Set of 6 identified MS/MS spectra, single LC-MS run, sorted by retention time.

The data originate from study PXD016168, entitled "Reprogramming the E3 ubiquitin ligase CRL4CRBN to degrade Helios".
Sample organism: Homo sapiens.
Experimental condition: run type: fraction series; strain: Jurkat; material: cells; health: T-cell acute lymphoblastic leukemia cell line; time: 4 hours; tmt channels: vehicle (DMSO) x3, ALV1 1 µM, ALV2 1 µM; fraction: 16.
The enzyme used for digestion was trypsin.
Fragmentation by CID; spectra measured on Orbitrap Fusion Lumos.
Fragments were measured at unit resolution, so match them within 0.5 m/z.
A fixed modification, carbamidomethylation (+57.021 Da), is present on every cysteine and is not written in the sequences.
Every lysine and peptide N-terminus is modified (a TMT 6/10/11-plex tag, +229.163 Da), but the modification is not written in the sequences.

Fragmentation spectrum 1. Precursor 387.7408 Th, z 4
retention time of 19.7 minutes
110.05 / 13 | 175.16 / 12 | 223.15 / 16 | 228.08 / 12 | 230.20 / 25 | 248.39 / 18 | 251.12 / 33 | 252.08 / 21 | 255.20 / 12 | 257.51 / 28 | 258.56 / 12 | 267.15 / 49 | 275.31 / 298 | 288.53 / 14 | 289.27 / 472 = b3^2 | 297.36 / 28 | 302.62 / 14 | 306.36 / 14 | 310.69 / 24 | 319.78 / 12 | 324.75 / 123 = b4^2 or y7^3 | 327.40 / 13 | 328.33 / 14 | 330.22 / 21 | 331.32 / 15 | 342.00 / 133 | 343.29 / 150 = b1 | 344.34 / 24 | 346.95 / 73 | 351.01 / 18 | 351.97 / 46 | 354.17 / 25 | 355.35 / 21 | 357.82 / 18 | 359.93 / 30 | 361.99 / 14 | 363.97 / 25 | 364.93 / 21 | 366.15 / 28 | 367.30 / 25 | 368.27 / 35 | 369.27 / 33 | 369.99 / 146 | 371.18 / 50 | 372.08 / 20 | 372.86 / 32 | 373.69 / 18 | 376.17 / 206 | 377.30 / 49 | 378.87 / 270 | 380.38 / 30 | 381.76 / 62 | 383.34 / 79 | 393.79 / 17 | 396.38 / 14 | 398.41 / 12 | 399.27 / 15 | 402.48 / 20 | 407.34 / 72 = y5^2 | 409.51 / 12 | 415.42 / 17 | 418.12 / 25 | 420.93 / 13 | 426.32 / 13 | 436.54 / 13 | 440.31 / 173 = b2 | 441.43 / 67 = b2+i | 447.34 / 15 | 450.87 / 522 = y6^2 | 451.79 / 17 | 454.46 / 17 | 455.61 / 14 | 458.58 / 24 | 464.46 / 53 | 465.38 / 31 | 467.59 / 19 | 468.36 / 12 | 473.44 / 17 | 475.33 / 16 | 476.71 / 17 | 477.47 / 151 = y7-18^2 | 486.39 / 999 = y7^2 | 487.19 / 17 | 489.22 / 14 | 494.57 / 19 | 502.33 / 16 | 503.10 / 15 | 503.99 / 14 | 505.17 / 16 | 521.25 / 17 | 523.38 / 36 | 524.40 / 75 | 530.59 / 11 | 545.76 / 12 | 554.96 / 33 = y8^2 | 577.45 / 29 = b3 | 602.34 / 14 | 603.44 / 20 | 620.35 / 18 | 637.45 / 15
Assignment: LPHASSKPPR
Estimated probability: 99%
Alternatives: none in contention
Mods: only the fixed ones
Molecular formula: C64[13C]8H120N18[15N]2O17
Calculated mass: 1546.9349 Da
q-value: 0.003
Protein's organism: Homo sapiens

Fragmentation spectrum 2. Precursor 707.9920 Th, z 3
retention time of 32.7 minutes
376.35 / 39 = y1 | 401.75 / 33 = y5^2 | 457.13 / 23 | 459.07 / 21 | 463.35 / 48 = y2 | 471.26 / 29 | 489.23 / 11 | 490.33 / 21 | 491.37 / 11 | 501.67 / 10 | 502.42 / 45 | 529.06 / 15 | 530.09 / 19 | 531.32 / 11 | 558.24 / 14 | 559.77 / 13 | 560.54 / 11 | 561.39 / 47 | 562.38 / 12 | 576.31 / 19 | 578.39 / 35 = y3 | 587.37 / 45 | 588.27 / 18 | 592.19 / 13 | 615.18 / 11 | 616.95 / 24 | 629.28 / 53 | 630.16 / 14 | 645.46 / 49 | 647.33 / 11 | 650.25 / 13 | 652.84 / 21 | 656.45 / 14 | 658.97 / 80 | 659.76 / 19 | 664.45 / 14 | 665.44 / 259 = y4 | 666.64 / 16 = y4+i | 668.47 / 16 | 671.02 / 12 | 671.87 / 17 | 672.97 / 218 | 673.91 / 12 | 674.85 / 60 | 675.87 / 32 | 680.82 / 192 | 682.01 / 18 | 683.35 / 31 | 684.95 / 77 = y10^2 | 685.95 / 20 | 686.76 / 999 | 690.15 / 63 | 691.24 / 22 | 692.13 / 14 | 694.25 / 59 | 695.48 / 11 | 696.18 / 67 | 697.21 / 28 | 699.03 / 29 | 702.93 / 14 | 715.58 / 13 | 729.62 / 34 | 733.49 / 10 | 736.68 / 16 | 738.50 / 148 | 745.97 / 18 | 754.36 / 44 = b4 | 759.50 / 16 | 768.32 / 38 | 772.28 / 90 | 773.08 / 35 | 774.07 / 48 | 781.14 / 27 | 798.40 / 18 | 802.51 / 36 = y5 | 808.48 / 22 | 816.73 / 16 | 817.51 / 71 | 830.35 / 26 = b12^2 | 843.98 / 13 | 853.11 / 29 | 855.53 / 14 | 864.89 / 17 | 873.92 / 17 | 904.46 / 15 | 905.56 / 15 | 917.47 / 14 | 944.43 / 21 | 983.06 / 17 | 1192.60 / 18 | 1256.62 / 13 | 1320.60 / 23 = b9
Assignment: DFM(ox)DYM(ox)GAQHSDSK
Estimated probability: 99%
Alternatives: none in contention
Mods: oxidation on M3 and oxidation on M6
Molecular formula: C84[13C]8H138N20[15N]2O31S2
Calculated mass: 2120.9549 Da
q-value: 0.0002
Protein's organism: Homo sapiens

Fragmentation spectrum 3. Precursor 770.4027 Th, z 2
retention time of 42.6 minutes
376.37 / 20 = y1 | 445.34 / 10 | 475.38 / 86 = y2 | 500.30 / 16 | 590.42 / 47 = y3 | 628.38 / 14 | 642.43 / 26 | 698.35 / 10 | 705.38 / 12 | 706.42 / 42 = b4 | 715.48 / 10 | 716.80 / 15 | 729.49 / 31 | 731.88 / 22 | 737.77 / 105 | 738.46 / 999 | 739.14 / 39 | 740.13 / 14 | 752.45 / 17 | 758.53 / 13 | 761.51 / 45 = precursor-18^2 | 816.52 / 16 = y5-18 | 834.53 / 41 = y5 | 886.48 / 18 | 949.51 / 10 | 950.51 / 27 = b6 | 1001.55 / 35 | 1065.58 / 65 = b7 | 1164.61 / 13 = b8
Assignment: TM(ox)LDEDDVK
Estimated probability: 99%
Alternatives: none in contention
Mods: oxidation on M2
Molecular formula: C59[13C]8H112N12[15N]2O24S
Calculated mass: 1538.7904 Da
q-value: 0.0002
Protein's organism: Homo sapiens

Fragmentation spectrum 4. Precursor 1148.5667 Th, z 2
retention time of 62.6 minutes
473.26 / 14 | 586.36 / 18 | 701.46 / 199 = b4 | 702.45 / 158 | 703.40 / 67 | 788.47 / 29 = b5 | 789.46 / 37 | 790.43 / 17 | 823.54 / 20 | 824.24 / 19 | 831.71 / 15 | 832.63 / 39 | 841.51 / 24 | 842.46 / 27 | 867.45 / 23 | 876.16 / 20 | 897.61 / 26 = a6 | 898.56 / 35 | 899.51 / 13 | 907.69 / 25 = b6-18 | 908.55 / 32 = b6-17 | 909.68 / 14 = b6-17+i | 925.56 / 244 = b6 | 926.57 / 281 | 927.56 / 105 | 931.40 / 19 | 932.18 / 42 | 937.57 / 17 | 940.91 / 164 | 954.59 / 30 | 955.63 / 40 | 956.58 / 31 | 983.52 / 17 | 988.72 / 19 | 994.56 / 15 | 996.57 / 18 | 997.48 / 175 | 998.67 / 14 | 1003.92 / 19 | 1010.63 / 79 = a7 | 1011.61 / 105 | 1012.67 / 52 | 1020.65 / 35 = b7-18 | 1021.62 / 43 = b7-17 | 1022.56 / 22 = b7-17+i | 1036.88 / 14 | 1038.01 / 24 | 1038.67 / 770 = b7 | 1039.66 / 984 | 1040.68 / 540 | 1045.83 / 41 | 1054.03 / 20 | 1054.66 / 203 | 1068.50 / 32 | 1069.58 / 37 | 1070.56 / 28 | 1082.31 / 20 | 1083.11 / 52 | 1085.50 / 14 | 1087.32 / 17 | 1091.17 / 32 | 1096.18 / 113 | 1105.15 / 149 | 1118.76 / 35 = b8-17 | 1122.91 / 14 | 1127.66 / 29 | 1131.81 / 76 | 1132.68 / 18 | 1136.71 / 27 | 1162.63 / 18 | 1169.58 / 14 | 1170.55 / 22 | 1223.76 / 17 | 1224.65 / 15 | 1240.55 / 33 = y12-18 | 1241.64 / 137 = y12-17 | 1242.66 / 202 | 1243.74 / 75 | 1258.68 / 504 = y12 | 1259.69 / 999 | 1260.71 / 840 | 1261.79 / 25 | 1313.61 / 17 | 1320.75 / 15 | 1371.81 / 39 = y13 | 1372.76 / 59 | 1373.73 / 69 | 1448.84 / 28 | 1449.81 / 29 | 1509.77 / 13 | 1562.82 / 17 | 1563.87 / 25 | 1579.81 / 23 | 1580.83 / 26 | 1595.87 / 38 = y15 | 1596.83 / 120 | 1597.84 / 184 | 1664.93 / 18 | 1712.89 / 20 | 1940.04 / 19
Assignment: ENLDSHLPPSQNTSELNTA
Estimated probability: 90%
Alternatives: none in contention
Mods: only the fixed ones
Molecular formula: C93[13C]4H155N26[15N]O37
Calculated mass: 2295.1182 Da
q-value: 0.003
Protein's organism: Homo sapiens

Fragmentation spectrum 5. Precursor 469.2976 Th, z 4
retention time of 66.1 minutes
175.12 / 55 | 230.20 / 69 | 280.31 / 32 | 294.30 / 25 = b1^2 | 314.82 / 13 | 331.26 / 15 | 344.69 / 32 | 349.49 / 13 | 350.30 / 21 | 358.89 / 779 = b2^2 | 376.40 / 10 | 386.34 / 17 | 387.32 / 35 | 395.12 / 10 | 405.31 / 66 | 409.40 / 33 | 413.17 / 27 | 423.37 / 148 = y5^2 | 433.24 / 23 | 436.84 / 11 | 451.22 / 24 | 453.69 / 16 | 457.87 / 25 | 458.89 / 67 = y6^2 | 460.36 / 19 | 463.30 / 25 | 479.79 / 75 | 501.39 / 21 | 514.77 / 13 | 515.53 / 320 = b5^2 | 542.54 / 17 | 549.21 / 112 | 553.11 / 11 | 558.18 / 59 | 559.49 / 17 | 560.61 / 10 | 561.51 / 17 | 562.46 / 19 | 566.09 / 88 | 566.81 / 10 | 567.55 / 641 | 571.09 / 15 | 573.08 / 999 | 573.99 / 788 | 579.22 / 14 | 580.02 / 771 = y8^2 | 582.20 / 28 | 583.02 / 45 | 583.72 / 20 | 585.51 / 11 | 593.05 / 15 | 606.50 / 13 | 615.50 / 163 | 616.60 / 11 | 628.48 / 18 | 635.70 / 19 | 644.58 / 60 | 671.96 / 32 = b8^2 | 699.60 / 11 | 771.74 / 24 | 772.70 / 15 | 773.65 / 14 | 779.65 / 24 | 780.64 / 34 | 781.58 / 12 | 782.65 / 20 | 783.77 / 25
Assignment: KEIEAAIERK
Estimated probability: 99%
Alternatives: none in contention
Mods: only the fixed ones
Molecular formula: C75[13C]12H151N18[15N]3O23
Calculated mass: 1873.1605 Da
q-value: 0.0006
Protein's organism: Homo sapiens

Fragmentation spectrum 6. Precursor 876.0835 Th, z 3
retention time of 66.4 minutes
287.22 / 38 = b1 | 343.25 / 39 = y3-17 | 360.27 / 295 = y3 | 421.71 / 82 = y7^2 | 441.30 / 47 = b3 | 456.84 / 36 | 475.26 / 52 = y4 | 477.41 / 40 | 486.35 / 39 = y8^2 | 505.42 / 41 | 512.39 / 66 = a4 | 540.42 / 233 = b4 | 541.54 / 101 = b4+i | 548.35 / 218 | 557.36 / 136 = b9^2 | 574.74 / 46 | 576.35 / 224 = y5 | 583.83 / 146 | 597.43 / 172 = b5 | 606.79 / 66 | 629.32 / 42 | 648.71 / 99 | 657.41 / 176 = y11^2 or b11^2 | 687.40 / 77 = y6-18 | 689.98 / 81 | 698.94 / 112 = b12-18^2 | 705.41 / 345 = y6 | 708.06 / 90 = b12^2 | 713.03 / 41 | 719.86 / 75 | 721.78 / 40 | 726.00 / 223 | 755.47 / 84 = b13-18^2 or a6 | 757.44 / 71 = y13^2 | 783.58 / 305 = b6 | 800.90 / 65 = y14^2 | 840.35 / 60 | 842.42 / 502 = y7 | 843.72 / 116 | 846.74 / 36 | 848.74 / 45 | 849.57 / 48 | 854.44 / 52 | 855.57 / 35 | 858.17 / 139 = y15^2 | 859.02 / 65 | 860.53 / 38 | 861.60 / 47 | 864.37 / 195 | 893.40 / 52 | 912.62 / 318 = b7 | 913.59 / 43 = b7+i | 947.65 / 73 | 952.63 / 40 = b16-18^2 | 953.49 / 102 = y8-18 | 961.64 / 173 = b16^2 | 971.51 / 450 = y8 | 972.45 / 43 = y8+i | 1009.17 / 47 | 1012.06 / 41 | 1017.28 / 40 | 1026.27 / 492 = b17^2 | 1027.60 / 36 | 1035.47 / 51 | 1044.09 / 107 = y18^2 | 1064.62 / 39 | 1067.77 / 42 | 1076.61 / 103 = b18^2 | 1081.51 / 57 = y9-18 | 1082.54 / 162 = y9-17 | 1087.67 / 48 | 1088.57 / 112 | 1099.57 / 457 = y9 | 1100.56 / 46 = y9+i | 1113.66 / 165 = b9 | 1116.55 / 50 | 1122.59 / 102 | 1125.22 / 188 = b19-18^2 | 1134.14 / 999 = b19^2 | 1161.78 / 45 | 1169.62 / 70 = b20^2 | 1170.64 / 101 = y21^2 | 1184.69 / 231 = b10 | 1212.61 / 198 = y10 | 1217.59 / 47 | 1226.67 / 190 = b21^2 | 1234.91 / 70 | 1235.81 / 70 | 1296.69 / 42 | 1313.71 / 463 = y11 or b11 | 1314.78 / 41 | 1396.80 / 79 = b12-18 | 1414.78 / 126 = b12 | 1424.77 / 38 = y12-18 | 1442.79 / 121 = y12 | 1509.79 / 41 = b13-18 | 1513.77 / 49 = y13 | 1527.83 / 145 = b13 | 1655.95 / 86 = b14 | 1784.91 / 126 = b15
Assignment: GPGVGWENSAETLQEHETDANR
Estimated probability: 99%
Alternatives: none in contention
Mods: only the fixed ones
Molecular formula: C107[13C]4H169N32[15N]O41
Calculated mass: 2625.2258 Da
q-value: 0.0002
Protein's organism: Homo sapiens